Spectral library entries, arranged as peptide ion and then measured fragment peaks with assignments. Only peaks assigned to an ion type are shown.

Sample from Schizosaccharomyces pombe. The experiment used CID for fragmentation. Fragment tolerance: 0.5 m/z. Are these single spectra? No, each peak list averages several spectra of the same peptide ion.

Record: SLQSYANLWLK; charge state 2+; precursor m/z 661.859
744.40 <1000> (y6) / 994.50 <822> (y8) / 653.10 <788> (parent-H2O^2) / 561.30 <741> (b5-H2O) / 446.30 <418> (y3) / 562.00 <364> (y9^2) / 907.40 <319> (y7) / 650.30 <303> (b6) /
877.50 <268> (b8) / 673.50 <258> (y5) / 1176.70 <211> (b10) / 1063.60 <190> (b9) / 1122.60 <187> (y9) / 860.50 <179> (b8-NH3) / 579.30 <165> (b5) / 559.30 <150> (y4) /
1159.50 <130> (b10-NH3) / 745.50 <99> (y6 isotope) / 260.20 <95> (y2) / 1046.50 <80> (b9-NH3) / 1045.60 <76> (b9-H2O) / 1177.50 <65> (b10 isotope) / 859.50 <57> (b8-H2O) / 995.40 <52> (y8 isotope) /
632.40 <46> (b6-H2O) / 764.30 <43> (b7)
P(correct): 99%

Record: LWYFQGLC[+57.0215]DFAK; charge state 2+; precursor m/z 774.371
1248.50 <1000> (y10) / 810.30 <953> (y7) / 1085.50 <515> (y9) / 1249.60 <321> (y10 isotope) / 640.30 <286> (y5) / 300.10 <263> (b2) / 738.40 <239> (b5) / 811.40 <235> (y7 isotope) /
938.40 <220> (y8) / 1086.60 <206> (y9 isotope) / 463.10 <198> (b3 or y4-NH3) / 1401.60 <191> (b11) / 921.40 <188> (y8-NH3) / 624.90 <128> (y10^2) / 480.20 <113> (y4) / 1068.60 <103> (b8) /
1330.60 <95> (b10) / 610.40 <90> (b4) / 908.40 <86> (b7) / 1183.60 <81> (b9) / 721.20 <75> (b5-NH3) / 1402.50 <75> (b11 isotope) / 365.30 <74> (y3) / 920.40 <73> (y8-H2O) /
922.50 <71> (y8-NH3 isotope) / 939.60 <65> (y8 isotope) / 641.20 <56> (y5 isotope) / 1069.60 <55> (b8 isotope) / 1051.50 <55> (b8-NH3) / 1184.40 <46> (b9 isotope) / 623.30 <46> (y5-NH3) / 611.40 <38> (b4 isotope)
P(correct): 99%

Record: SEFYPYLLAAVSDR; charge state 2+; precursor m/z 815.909
1104.60 <1000> (y10) / 1105.60 <361> (y10 isotope) / 547.40 <187> (y5) / 634.60 <183> (y11^2) / 1267.80 <164> (y11) / 364.20 <152> (b3) / 731.40 <119> (y7) / 844.50 <110> (y8) /
1013.50 <108> (b8) / 1084.50 <101> (b9) / 806.80 <95> (parent-H2O^2) / 476.40 <81> (y4) / 1414.80 <74> (y12) / 1236.60 <72> (b11-H2O)
P(correct): 99%

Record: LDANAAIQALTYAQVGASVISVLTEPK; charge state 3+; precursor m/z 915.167
1186.30 <1000> (b24^2) / 886.50 <590> (y8) / 773.40 <396> (y7) / 985.90 <392> (b20^2) / 1070.20 <332> (b22-H2O^2) / 1135.50 <304> (b23^2) / 1245.50 <248> (b12) / 981.40 <224> (b10) /
1200.60 <208> (y12) / 373.30 <200> (y3) / 686.40 <197> (y6) / 1126.60 <186> (y11-NH3 or b23-H2O^2) / 474.30 <183> (y4) / 772.40 <181> (b15^2) / 868.40 <177> (b9) / 587.30 <176> (y5) /
1543.60 <172> (b15) / 1250.80 <168> (b25^2) / 880.10 <164> (b18^2) / 1072.60 <154> (y10) / 887.50 <142> (y8 isotope) / 1316.60 <135> (b13) / 881.80 <133> (y17^2) / 1082.50 <129> (b11) /
1038.50 <125> (y20^2) / 870.90 <119> (b18-H2O^2) / 836.70 <116> (b17^2) / 1094.80 <115> (y21^2) / 964.40 <113> (b10-NH3) / 1246.50 <106> (b12 isotope) / 929.50 <105> (b19^2 or y18-H2O^2) / 669.40 <102> (b7) /
797.50 <102> (b8) / 1544.60 <100> (b15 isotope) / 801.00 <98> (b16^2) / 1201.60 <97> (y12 isotope) / 780.30 <94> (b8-NH3) / 774.50 <93> (y7 isotope) / 1444.60 <88> (b14) / 831.40 <84> (y16^2) /
982.50 <82> (b10 isotope) / 1143.60 <78> (y11)
P(correct): 99%

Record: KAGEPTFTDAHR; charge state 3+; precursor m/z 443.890
601.50 <1000> (y11^2) / 599.30 <823> (y5) / 498.30 <779> (y4) / 472.90 <511> (y8^2) / 383.20 <476> (y3) / 566.10 <427> (y10^2) / 373.60 <357> (y6^2) / 300.30 <340> (y5^2) /
584.40 <307> (b6) / 731.40 <236> (b7) / 600.30 <225> (y5 isotope) / 499.30 <222> (y4 isotope) / 746.40 <208> (y6) / 312.20 <189> (y2) / 175.10 <186> (y1) / 192.20 <123> (y3^2) /
129.20 <107> (b3^2) / 732.40 <106> (b7 isotope) / 585.50 <101> (b6 isotope) / 357.30 <96> (b7-H2O^2) / 384.20 <94> (y3 isotope) / 416.70 <93> (b8^2) / 578.50 <87> (b11^2) / 747.40 <76> (y6 isotope) /
581.40 <72> (y5-H2O) / 474.30 <68> (b9^2) / 528.40 <68> (y9-H2O^2)
P(correct): 99%

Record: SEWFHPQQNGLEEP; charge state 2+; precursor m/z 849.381
792.10 <1000> (b13^2) / 718.60 <424> (b12-H2O^2) / 1453.70 <388> (b12) / 727.60 <274> (b12^2) / 1324.60 <243> (b11) / 687.40 <232> (b5) / 1454.80 <231> (b12 isotope) / 663.00 <165> (b11^2) /
1154.30 <139> (b9) / 1040.40 <130> (b8) / 912.50 <114> (b7) / 896.50 <95> (y8-H2O) / 1011.50 <93> (y9) / 1155.50 <75> (b9 isotope) / 1583.80 <69> (b13 isotope) / 1582.70 <68> (b13) /
1211.50 <61> (b10) / 1148.60 <59> (y10) / 640.20 <58> (y6-H2O) / 688.30 <58> (b5 isotope)
P(correct): 99%